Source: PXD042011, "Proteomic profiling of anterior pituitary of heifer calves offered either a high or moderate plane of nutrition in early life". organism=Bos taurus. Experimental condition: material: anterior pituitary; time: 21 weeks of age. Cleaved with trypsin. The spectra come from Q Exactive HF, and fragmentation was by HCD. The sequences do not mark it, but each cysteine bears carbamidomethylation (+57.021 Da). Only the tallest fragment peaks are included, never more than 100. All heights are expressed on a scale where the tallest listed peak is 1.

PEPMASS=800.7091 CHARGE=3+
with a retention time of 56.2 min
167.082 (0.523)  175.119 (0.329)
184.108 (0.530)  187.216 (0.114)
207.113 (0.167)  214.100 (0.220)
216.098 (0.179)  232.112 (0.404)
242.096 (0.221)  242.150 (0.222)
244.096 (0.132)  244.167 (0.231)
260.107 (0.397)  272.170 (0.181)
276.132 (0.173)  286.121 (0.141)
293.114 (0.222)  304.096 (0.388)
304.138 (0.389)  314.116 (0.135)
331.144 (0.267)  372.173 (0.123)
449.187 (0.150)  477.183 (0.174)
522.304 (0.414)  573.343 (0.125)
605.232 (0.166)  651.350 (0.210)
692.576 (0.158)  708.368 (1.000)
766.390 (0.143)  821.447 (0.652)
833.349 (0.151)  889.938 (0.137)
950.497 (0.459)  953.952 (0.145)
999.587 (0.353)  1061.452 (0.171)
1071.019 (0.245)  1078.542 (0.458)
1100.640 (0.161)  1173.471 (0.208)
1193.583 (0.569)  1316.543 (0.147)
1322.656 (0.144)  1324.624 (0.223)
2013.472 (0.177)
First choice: QMAYENLNDKDQELGEYLAR (near certain)
Modifications: none | Calculated mass: 2399.1063 Da | Precursor error: -0.4 ppm | Explained intensity: 54% | Cleavages seen: 11 of 19 | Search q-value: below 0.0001 | Species: Bos taurus
Fragment assignments: 175.119 = y(1); 522.304 = y(4); 651.350 = y(5); 708.368 = y(6); 821.447 = y(7); 950.497 = y(8); 1078.542 = y(9); 1193.583 = y(10); 953.952 = y(16)^2; 1071.019 = y(18)^2; 260.107 = b(2); 331.144 = b(3); 242.096 = b(2)-H2O; 314.116 = b(3)-NH3; 477.183 = b(4)-NH3; 605.232 = b(5)-H2O; 833.349 = b(7)-NH3; 1061.452 = b(9)-H2O; 232.112 = a(2); 293.114 = int YE